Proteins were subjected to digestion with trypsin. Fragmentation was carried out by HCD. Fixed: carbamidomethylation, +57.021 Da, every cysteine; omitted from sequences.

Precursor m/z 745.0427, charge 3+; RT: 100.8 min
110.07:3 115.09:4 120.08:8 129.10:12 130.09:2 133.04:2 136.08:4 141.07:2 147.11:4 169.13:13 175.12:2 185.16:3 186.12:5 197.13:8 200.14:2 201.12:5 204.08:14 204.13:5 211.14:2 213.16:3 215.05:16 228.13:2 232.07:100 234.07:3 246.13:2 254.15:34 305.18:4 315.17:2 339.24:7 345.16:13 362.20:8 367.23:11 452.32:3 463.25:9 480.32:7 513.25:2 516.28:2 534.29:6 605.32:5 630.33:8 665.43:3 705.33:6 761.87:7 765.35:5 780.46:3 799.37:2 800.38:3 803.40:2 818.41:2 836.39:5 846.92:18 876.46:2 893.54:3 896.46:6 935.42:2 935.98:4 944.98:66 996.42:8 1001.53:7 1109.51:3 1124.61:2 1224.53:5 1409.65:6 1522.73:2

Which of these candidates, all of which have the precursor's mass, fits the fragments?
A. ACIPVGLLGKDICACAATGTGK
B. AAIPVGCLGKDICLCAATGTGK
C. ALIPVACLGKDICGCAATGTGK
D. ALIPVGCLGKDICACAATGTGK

A, sequence ACIPVGLLGKDICACAATGTGK. b and y ions matched: 24 for A, 8 for B, 8 for C and 17 for D.

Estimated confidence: firm
Annotated peaks: 129.10 = y1-18, 130.09 = y1-17, 133.04 = imm. C(cam), 147.11 = y1, 169.13 = PV-28 internal, 186.12 = y2-18, 197.13 = PV internal, 204.08 = a2, 204.13 = y2, 211.14 = IP internal, 232.07 = b2, 254.15 = PVG internal, 305.18 = y3, 345.16 = b3, 362.20 = y4, 367.23 = IPVG internal, 463.25 = y5, 480.32 = PVGLL internal, 534.29 = y6, 605.32 = y7, 630.33 = y19^3+, 705.33 = y14^2+, 761.87 = y15^2+, 765.35 = y8, 818.41 = y16^2+, 836.39 = y9, 846.92 = y17^2+, 896.46 = y18^2+, 935.98 = y19-18^2+, 944.98 = y19^2+, 996.42 = y10, 1001.53 = y20^2+, 1109.51 = y11, 1124.61 = b11, 1224.53 = y12, 1409.65 = y14, 1522.73 = y15